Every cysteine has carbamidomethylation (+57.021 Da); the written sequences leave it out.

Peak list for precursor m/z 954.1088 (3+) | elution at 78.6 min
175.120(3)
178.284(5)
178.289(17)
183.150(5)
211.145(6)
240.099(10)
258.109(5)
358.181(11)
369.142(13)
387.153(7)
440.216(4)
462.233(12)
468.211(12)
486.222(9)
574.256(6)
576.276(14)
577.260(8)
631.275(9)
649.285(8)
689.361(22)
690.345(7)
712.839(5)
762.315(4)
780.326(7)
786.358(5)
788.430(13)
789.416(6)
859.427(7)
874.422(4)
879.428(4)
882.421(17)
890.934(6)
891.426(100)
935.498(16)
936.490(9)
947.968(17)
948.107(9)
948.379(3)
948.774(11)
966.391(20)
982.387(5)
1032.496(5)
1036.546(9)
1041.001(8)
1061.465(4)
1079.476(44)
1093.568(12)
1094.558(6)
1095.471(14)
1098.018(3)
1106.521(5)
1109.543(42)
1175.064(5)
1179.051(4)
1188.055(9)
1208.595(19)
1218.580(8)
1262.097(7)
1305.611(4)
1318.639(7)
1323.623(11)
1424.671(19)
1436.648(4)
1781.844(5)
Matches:
* EQEVYMGEIPLM(+15.99)TDN(+0.98)GTFVINGTER | 98%
Mods: oxidation on M12 and deamidation on N15
Formula: C122H190N30O45S2
Explained intensity: 76%
Bonds covered: 19 of 24
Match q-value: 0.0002
Protein match: DNA-directed RNA polymerase subunit beta (rpoB, P0A8V4)
Neutral mass: 2859.305 Da
Residues whose order the peaks leave open: E1-Q2, G7-E8, P10-L11, G22-E24
Fragment matches: y(1)+ = 175.120; int(IP-CO) = 183.150; int(IP) = 211.145; b(2)-H2O+ = 240.099; b(2)+ = 258.109; int(PLM(+15.99)) = 358.181; b(3)-H2O+ = 369.142; b(3)+ = 387.153; y(4)+ = 462.233; b(4)-H2O+ = 468.211; b(4)+ = 486.222; int(PLM(+15.99)TD) = 574.256; y(5)+ = 576.276; b(5)-H2O+ = 631.275; b(5)+ = 649.285; y(6)+ = 689.361; y(13)++ = 712.839; b(6)-H2O+ = 762.315; b(6)+ = 780.326; y(14)++ = 786.358; y(7)+ = 788.430; y(16)-CH4SO++ = 859.427; y(16)-H2O++ = 882.421; y(16)++ = 891.426; y(8)+ = 935.498; y(17)++ = 947.968; prec-H2O+++ = 948.107; b(8)-H2O+ = 948.379; b(8)+ = 966.391; y(19)-NH3++ = 1032.496; y(9)+ = 1036.546; y(19)++ = 1041.001; b(9)-H2O+ = 1061.465; b(9)+ = 1079.476; y(10)+ = 1093.568; y(20)-NH3++ = 1098.018; y(20)++ = 1106.521; y(21)-H2O++ = 1179.051; y(21)++ = 1188.055; y(11)+ = 1208.595; y(12)-H2O+ = 1305.611; y(12)+ = 1323.623; y(13)+ = 1424.671; b(12)+ = 1436.648; y(16)+ = 1781.844

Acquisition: The sample material stems from Escherichia coli. Proteins were subjected to digestion with trypsin. Spectra were recorded on Orbitrap Fusion Lumos using HCD fragmentation.